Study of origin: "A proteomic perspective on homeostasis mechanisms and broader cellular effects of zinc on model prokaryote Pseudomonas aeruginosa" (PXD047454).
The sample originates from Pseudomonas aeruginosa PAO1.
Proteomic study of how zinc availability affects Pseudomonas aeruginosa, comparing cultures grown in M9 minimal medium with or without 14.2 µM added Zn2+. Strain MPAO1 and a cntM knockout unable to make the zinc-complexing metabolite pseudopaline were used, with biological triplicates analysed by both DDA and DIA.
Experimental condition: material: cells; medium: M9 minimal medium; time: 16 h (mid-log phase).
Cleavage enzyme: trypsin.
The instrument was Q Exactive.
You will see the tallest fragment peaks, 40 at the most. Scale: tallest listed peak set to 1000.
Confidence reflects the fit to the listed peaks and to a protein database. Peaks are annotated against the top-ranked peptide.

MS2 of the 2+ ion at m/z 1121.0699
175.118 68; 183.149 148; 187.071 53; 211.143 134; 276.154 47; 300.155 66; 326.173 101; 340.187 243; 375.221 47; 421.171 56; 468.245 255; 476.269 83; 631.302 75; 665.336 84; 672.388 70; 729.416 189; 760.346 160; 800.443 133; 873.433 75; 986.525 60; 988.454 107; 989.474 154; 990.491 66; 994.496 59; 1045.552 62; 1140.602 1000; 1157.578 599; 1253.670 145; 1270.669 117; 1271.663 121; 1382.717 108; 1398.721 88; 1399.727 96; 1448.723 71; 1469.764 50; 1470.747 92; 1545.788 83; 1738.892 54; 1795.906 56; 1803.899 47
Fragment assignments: y2 +EK (276.154), y3 +V (375.221), y4 +T (476.269), y6 +PV (672.388), y7 +G (729.416), y8 +A (800.443), y9 +W (986.525), y11 +PG (1140.602), y12 +I (1253.670), y13 +E (1382.717), y14 +Y (1545.788), b3 +DLP (326.173), b8 (988.454), LP-CO internal (183.149), LP internal (211.143), PLE internal (340.187), EQY internal (421.171), PLEQ internal (468.245), PLEQY internal (631.302), PLEQYE internal (760.346)
Likeliest peptide: DLPLEQYEIPGWAGPVTVEK
Probability correct: 0.99
Formula: C104H157N23O32; Calculated monoisotopic mass: 2240.1365 Da; Error: -5.0 ppm; Bond coverage: 12 of 19; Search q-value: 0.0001; Protein match: Uracil phosphoribosyltransferase (upp, Q9HVE6); Protein positions: 46-65; Residues whose order the peaks leave open: D1-P3, L4-Q6, P10-G11, P15-V16, E19-K20